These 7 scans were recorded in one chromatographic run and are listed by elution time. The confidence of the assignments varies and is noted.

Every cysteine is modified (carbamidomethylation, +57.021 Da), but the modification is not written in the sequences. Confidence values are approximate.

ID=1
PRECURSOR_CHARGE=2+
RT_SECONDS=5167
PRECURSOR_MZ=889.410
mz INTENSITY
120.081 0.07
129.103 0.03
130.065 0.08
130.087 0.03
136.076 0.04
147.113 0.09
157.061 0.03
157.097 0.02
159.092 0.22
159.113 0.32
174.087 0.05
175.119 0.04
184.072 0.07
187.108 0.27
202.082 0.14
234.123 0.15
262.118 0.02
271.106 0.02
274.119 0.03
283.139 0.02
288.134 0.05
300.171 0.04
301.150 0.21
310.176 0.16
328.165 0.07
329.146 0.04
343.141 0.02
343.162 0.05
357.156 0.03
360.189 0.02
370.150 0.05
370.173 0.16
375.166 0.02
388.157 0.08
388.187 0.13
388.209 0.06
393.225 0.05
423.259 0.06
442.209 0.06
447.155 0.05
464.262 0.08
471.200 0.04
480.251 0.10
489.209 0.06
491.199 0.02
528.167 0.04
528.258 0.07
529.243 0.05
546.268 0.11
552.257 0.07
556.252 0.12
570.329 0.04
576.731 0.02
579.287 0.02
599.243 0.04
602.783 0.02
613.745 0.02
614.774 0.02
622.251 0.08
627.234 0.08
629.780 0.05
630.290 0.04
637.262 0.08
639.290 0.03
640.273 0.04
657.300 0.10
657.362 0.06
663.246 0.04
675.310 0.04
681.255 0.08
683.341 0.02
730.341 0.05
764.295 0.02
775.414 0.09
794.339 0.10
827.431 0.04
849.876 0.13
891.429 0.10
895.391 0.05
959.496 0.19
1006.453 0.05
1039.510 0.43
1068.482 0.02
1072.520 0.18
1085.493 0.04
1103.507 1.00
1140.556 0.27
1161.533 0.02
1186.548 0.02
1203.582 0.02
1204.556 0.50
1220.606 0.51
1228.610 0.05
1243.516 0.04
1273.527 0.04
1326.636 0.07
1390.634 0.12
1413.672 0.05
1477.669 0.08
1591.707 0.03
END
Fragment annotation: 120.08 [imm(F)], 129.10 [y1-H2O], 130.09 [y1-NH3], 136.08 [imm(Y)], 147.11 [y1], 159.09 [imm(W)], 159.11 [a2], 174.09 [NS-CO internal], 184.07 [NS-H2O internal], 187.11 [b2], 202.08 [NS internal], 274.12 [SW internal], 283.14 [b3-H2O], 288.13 [WT internal], 301.15 [b3], 310.18 [y2], 357.16 [SWT-H2O internal], 360.19 [a4], 370.17 [b4-H2O], 375.17 [SWT internal], 388.19 [b4], 423.26 [y3], 447.16 [PDSM(ox) internal], 489.21 [NSWT internal], 552.26 [y9(2+)], 556.25 [b5-H2O], 570.33 [y4], 602.78 [y10(2+)], 657.30 [b6-H2O], 657.36 [y5], 675.31 [b6], 681.26 [PDSM(ox)SF internal], 827.43 [y7-CH4SO], 891.43 [y7], 1006.45 [y8], 1039.51 [y9-CH4SO], 1085.49 [y9-H2O], 1103.51 [y9], 1140.56 [y10-CH4SO], 1186.55 [y10-H2O], 1204.56 [y10], 1326.64 [y11-CH4SO], 1390.63 [y11], 1413.67 [y12-CH4SO], 1477.67 [y12], 1591.71 [y13]
Potential peptides:
  SVNSWTPDSM(ox)SFIYK - 99%
Elemental formula: C80H116N18O26S
Organism: Homo sapiens

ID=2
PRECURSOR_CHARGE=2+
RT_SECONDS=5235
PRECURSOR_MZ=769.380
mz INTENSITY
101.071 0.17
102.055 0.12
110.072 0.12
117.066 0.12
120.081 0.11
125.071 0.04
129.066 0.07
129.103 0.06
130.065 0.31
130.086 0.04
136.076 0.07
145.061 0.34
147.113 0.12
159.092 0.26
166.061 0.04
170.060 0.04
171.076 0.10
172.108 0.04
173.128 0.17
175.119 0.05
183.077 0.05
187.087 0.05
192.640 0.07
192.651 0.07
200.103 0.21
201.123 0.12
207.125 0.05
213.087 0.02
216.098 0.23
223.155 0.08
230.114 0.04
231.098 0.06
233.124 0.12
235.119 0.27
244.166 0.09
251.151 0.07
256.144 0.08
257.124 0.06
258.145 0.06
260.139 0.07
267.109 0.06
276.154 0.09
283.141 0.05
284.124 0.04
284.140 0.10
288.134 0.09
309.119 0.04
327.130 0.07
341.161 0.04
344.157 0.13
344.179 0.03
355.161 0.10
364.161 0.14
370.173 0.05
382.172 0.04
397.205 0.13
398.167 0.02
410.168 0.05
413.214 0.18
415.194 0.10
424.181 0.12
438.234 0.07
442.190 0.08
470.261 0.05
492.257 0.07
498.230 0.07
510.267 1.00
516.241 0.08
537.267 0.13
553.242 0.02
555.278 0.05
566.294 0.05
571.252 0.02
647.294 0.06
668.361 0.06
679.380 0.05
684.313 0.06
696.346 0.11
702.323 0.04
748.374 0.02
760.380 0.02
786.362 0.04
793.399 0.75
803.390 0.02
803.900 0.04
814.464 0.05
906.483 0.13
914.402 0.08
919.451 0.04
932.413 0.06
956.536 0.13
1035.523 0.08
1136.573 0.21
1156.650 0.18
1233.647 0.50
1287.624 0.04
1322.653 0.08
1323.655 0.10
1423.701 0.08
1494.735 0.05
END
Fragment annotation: 102.06 [imm(E)], 110.07 [imm(H)], 129.10 [y1-H2O], 130.09 [y1-NH3], 147.11 [y1], 159.09 [imm(W)], 216.10 [b2], 258.15 [y2-H2O], 276.15 [y2], 344.18 [TEL internal], 364.16 [PHE internal], 397.21 [y6(2+)], 413.21 [y3], 492.26 [y4-H2O], 510.27 [y4], 647.29 [PWPHE internal], 696.35 [y5], 793.40 [y6], 906.48 [y7], 1035.52 [y8], 1136.57 [y9], 1322.65 [y10], 1323.66 [y10 iso1], 1423.70 [y11]
Potential peptides:
  (carb)-ATWTELPWPHEK - 90%
Elemental formula: C72H100N18O20
Organism: Homo sapiens

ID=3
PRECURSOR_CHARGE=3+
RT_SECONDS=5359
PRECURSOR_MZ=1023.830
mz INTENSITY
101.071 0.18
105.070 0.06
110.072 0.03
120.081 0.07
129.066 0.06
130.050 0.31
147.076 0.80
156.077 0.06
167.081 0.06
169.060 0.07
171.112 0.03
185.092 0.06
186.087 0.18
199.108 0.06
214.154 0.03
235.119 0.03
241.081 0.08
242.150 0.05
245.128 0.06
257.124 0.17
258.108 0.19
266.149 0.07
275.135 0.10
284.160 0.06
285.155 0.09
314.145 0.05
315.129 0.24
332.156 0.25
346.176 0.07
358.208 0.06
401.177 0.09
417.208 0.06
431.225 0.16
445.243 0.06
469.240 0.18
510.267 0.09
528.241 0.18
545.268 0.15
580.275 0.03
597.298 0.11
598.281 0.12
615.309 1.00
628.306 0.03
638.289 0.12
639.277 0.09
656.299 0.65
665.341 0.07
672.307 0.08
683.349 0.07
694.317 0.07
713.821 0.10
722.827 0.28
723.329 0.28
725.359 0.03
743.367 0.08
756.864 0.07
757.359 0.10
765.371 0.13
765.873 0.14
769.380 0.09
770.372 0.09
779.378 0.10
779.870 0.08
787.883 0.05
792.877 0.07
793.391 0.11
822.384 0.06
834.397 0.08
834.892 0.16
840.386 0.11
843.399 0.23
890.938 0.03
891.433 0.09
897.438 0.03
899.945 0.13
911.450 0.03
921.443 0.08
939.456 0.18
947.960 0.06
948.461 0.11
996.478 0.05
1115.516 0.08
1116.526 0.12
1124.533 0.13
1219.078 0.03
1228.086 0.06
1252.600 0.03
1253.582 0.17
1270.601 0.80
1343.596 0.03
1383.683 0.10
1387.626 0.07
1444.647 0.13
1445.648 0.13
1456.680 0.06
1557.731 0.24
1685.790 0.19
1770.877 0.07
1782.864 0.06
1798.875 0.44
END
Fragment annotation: 101.07 [imm(Q)], 110.07 [imm(H)], 120.08 [imm(F)], 129.07 [y1-H2O], 130.05 [y1-NH3], 147.08 [y1], 167.08 [PS-H2O internal], 171.11 [a2], 185.09 [PS internal], 186.09 [GQ internal], 199.11 [b2], 214.15 [IQ-CO internal], 235.12 [HP internal], 242.15 [IQ internal], 245.13 [PF internal], 257.12 [y2-H2O], 258.11 [y2-NH3], 266.15 [PSV-H2O internal], 275.14 [y2], 284.16 [PSV internal], 285.16 [NGI internal], 314.15 [y3-H2O], 315.13 [y3-NH3], 332.16 [y3], 346.18 [b3], 401.18 [SGQQ internal], 431.23 [y4], 445.24 [b4], 469.24 [PSVGQ internal], 528.24 [PGTSGQ internal], 597.30 [y6-H2O], 598.28 [y6-NH3], 615.31 [y6], 665.34 [b6-H2O], 683.35 [b6], 694.32 [b13(2+)], 713.82 [b14-H2O(2+)], 722.83 [b14(2+)], 723.33 [b14(2+) iso1], 725.36 [y7-H2O], 743.37 [y7], 834.40 [b16-H2O(2+)], 834.89 [b16-NH3(2+)], 843.40 [b16(2+)], 890.94 [b17-H2O(2+)], 891.43 [b17-NH3(2+)], 899.95 [b17(2+)], 939.46 [b18-H2O(2+)], 948.46 [b18(2+)], 1115.52 [b10], 1116.53 [y11], 1219.08 [b24-NH3(2+)], 1252.60 [y13-H2O], 1253.58 [y13-NH3], 1270.60 [y13], 1383.68 [y14], 1387.63 [b13], 1444.65 [b14], 1445.65 [b14 iso1], 1557.73 [b15], 1685.79 [b16], 1770.88 [a17], 1798.88 [b17]
Potential peptides:
  TPFVTHPGYDTGNGIQLPGTSGQQPSVGQQ selected as M+1 - 90%
Elemental formula: C133H202N38O46
Organism: Homo sapiens

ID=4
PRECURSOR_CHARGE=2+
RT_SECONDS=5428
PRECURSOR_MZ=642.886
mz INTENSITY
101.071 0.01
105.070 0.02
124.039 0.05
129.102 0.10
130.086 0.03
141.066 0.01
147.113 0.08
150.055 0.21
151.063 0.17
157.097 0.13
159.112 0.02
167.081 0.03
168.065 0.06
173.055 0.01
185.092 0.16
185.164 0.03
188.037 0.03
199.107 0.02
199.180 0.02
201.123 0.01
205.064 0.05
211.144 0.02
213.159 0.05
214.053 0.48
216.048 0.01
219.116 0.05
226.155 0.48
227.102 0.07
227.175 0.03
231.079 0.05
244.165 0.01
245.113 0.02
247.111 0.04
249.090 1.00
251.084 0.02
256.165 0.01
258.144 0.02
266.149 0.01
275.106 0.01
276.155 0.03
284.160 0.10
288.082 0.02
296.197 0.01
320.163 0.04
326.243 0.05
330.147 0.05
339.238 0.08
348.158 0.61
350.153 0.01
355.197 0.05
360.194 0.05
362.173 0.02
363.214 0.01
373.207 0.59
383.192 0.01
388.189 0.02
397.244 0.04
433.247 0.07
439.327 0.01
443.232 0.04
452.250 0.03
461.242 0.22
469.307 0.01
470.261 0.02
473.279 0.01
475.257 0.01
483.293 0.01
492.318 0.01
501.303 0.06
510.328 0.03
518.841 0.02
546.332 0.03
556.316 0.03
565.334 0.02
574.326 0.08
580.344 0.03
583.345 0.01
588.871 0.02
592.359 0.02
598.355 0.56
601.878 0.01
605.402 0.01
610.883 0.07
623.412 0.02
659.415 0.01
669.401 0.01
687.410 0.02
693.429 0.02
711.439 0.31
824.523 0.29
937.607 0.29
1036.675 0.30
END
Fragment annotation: 129.10 [y1-H2O], 130.09 [y1-NH3], 147.11 [y1], 185.09 [b2-CH4SO], 185.16 [VL-CO internal], 199.11 [PE-CO internal], 199.18 [LI-CO internal], 211.14 [LP internal], 213.16 [VL internal], 219.12 [M(ox)V-CO internal], 226.16 [PK internal], 227.10 [PE internal], 227.18 [LI internal], 231.08 [b2-H2O], 247.11 [M(ox)V internal], 249.09 [b2], 258.14 [y2-H2O], 276.16 [y2], 284.16 [b3-CH4SO], 320.16 [a3], 326.24 [VLI internal], 330.15 [b3-H2O], 339.24 [LPK internal], 348.16 [b3], 355.20 [y3-H2O], 360.19 [M(ox)VL internal], 373.21 [y3], 397.24 [b4-CH4SO], 433.25 [a4], 439.33 [VLIL internal], 443.23 [b4-H2O], 452.25 [PKPE internal], 461.24 [b4], 469.31 [y8(2+)], 473.28 [M(ox)VLI internal], 483.29 [y4-H2O], 501.30 [y4], 510.33 [y9-NH3(2+)], 518.84 [y9(2+)], 546.33 [a5], 556.32 [b5-H2O], 574.33 [b5], 580.34 [y5-H2O], 592.36 [y10(2+)], 598.36 [y5], 610.88 [parent-CH4SO(2+)], 623.41 [b6-CH4SO], 659.42 [a6], 669.40 [b6-H2O], 687.41 [b6], 693.43 [y6-H2O], 711.44 [y6], 824.52 [y7], 937.61 [y8], 1036.68 [y9]
Potential peptides:
  TM(ox)VLILPKPEK - 90%
Elemental formula: C59H105N13O16S
Organism: Homo sapiens

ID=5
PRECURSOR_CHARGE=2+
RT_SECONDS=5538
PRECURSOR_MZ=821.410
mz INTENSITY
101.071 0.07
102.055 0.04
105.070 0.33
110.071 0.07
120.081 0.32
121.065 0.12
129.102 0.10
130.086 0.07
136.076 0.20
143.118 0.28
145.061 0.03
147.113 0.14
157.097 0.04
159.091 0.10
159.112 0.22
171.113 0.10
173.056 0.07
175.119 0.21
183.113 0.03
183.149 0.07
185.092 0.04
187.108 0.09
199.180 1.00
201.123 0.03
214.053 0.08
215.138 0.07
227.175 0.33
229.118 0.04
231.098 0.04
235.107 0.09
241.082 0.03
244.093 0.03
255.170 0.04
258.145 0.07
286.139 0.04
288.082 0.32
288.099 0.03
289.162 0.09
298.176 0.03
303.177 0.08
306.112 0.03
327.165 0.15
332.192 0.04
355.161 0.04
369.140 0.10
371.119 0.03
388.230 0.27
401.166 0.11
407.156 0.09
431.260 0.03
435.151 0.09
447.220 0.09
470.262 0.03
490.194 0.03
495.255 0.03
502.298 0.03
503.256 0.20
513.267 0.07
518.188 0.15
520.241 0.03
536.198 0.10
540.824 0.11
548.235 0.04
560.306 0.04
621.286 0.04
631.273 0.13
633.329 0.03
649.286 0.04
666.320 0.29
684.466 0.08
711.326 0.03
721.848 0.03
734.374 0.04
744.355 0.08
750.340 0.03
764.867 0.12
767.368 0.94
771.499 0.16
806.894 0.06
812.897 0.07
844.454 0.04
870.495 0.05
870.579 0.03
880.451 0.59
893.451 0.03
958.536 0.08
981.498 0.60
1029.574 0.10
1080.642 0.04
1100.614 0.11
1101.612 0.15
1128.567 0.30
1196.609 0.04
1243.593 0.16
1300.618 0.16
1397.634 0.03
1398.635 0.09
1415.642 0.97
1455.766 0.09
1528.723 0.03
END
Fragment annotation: 120.08 [imm(F)], 136.08 [imm(Y)], 145.06 [N(deam)G-CO internal], 173.06 [N(deam)G internal], 175.12 [y1], 199.18 [a2], 201.12 [LN(deam)-CO internal], 215.14 [TI internal], 227.18 [b2], 229.12 [LN(deam) internal], 286.14 [LN(deam)G internal], 288.08 [N(deam)GD internal], 289.16 [y2], 388.23 [y3], 401.17 [LN(deam)GD internal], 435.15 [N(deam)GDF internal], 503.26 [y4], 666.32 [y5], 744.36 [b7-H2O], 750.34 [y6-NH3], 764.87 [y13(2+)], 767.37 [y6], 812.90 [parent-NH3(2+)], 880.45 [y7], 981.50 [y8], 1128.57 [y9], 1243.59 [y10], 1300.62 [y11], 1397.63 [y12-H2O], 1415.64 [y12], 1528.72 [y13]
Potential peptides:
  LLN(deam)GDFTITYDVNR - 99%
Elemental formula: C73H112N18O25
Organism: Homo sapiens

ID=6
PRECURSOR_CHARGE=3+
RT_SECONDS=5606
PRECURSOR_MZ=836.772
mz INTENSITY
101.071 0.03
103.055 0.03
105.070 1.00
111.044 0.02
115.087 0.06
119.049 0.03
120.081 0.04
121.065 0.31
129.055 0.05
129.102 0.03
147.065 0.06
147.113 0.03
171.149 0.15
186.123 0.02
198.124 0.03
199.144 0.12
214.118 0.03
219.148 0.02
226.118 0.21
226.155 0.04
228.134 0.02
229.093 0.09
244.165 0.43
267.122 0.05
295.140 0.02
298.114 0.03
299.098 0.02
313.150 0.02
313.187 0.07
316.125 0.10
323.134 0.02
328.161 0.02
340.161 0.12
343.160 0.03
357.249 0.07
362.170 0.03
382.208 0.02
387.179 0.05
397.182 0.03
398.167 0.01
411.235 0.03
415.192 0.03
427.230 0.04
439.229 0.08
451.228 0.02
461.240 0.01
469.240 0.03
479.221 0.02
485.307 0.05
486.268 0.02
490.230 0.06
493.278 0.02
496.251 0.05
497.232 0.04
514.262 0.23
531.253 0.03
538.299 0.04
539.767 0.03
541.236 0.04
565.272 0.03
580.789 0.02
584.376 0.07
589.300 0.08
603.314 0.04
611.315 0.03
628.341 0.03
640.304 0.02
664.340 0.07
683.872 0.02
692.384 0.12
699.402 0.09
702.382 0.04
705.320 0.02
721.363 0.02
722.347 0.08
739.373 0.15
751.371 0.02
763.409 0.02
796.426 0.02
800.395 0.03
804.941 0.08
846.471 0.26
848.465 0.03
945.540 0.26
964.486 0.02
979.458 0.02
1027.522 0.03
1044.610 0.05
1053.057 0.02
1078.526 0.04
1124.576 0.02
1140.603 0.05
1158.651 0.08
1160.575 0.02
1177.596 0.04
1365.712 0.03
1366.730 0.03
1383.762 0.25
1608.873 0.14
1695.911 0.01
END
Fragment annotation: 101.07 [imm(Q)], 120.08 [imm(F)], 129.10 [y1-H2O], 147.11 [y1], 226.16 [y2-H2O], 244.17 [y2], 295.14 [SPQ-H2O internal], 298.11 [NNS-H2O internal], 313.15 [SPQ internal], 313.19 [VVN internal], 316.13 [NNS internal], 328.16 [VNN internal], 340.16 [PQN internal], 343.16 [DVQ internal], 357.25 [y3], 362.17 [VFD internal], 415.19 [VNNS internal], 427.23 [VVNN internal], 439.23 [PQNV internal], 451.23 [PQPQ internal], 461.24 [VVFD internal], 469.24 [b4-NH3], 485.31 [y4], 486.27 [b4], 490.23 [FDVQ internal], 538.30 [PQNVV internal], 565.27 [PQPQN internal], 584.38 [y5], 664.34 [PQPQNV internal], 683.87 [y12-NH3(2+)], 692.38 [y12(2+)], 699.40 [y6], 796.43 [y14-NH3(2+)], 804.94 [y14(2+)], 846.47 [y7], 945.54 [y8], 1044.61 [y9], 1053.06 [y19-NH3(2+)], 1124.58 [b20-NH3(2+)], 1158.65 [y10], 1366.73 [y12-NH3], 1383.76 [y12], 1608.87 [y14], 1695.91 [y15]
Potential peptides:
  (carb)-QSKVVNNSPQPQNVVFDVQIPK - 90%
Elemental formula: C110H178N32O35
Organism: Homo sapiens

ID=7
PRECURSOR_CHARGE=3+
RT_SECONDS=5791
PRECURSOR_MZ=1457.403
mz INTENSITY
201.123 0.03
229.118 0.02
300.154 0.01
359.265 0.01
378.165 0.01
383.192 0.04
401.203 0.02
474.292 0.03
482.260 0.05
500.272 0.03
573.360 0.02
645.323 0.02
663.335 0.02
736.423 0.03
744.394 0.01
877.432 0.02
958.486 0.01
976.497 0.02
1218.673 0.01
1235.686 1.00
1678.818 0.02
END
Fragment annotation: 201.12 [TV internal], 229.12 [DL internal], 300.15 [DLA internal], 359.27 [y3], 378.17 [YVD internal], 401.20 [DLAT internal], 474.29 [y4], 573.36 [y5], 736.42 [y6], 1235.69 [y11]
Potential peptides:
  LFLTGSQARHFWQQDEPPQSPWDRVKDLATVYVDVLK - 60%

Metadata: Species sampled: Homo sapiens. Experimental condition: extract: depleted plasma, basic reversed-phase peptide fraction; fraction: 2. Fragmented by HCD.